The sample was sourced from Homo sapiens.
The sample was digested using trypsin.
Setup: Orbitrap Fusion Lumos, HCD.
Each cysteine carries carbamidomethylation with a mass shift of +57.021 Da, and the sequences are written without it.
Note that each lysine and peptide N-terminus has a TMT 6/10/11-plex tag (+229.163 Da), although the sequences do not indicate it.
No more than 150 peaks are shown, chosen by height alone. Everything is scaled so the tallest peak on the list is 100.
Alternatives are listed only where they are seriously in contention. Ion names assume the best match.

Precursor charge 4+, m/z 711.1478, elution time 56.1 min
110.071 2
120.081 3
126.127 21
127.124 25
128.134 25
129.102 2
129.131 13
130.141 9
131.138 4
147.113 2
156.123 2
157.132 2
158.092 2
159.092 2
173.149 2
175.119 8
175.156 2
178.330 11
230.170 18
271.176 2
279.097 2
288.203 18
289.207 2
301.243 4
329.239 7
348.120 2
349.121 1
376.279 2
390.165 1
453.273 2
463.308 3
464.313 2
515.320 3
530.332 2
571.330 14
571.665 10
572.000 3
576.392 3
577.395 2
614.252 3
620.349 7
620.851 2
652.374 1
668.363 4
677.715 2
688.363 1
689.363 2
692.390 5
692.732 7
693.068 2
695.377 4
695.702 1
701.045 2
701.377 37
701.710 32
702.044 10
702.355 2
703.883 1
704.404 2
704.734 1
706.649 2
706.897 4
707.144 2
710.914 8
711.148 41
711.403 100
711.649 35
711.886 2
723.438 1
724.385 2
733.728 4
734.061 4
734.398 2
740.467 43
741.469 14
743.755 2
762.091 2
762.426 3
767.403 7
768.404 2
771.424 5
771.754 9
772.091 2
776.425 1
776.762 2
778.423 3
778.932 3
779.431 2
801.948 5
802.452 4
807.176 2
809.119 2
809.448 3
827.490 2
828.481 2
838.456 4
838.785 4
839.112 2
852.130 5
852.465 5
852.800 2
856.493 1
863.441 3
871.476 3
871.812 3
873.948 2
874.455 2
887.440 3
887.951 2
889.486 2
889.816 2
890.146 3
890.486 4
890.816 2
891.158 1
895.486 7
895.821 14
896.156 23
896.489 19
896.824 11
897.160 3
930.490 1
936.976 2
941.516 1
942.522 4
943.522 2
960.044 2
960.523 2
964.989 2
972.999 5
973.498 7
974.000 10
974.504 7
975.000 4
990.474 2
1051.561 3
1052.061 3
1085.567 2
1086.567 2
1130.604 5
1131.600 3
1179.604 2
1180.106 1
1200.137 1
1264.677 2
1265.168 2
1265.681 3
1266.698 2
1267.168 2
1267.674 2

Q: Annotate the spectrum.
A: [(175.12, "y1"), (288.20, "y2"), (530.33, "y4"), (740.47, "y6"), (942.52, "y8"), (1130.60, "y10"), (801.95, "y12^2+"), (692.39, "y14^3+"), (776.43, "y16^3+"), (838.46, "y17^3+"), (329.24, "b1"), (515.32, "b2"), (652.37, "b3"), (767.40, "b4"), (620.35, "b6^2+"), (856.49, "b8^2+"), (571.33, "b8^3+"), (1051.56, "b12^2+"), (701.38, "b12^3+"), (733.73, "b13^3+"), (771.42, "b14^3+"), (809.12, "b15^3+"), (852.13, "b16^3+"), (158.09, "y1-NH3"), (271.18, "y2-NH3"), (723.44, "y6-NH3"), (941.52, "b10-H2O^2+"), (301.24, "a1"), (706.65, "precursor-H2O^4+"), (706.90, "precursor-NH3^4+"), (711.15, "precursor^4+"), (453.27, "int PLLE"), (689.36, "int DKDT"), (110.07, "Imm-H"), (159.09, "Imm-W"), (230.17, "tag ion"), (126.13, "reporter ion"), (127.12, "reporter ion"), (128.13, "reporter ion"), (129.13, "reporter ion"), (130.14, "reporter ion"), (131.14, "reporter ion"), (289.21, "y2 isotope"), (571.67, "b8^3+ isotope"), (572.00, "b8^3+ 2nd isotope"), (620.85, "b6^2+ isotope"), (701.71, "b12^3+ isotope"), (702.04, "b12^3+ 2nd isotope"), (707.14, "precursor-NH3^4+ isotope"), (711.40, "precursor^4+ isotope"), (711.65, "precursor^4+ 2nd isotope"), (734.06, "b13^3+ isotope"), (734.40, "b13^3+ 2nd isotope"), (741.47, "y6 isotope"), (768.40, "b4 isotope"), (771.75, "b14^3+ isotope"), (772.09, "b14^3+ 2nd isotope"), (776.76, "y16^3+ isotope"), (802.45, "y12^2+ isotope"), (809.45, "b15^3+ isotope"), (838.79, "y17^3+ isotope"), (839.11, "y17^3+ 2nd isotope"), (852.47, "b16^3+ isotope"), (852.80, "b16^3+ 2nd isotope"), (943.52, "y8 isotope"), (1052.06, "b12^2+ isotope"), (1131.60, "y10 isotope")]

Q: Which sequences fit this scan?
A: {"VWHDKDKDTSSDPLLELR": "high, 99%"}

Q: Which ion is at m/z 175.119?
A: The m/z 175.119 peak is y1, meaning the last residue (R), charge 1+.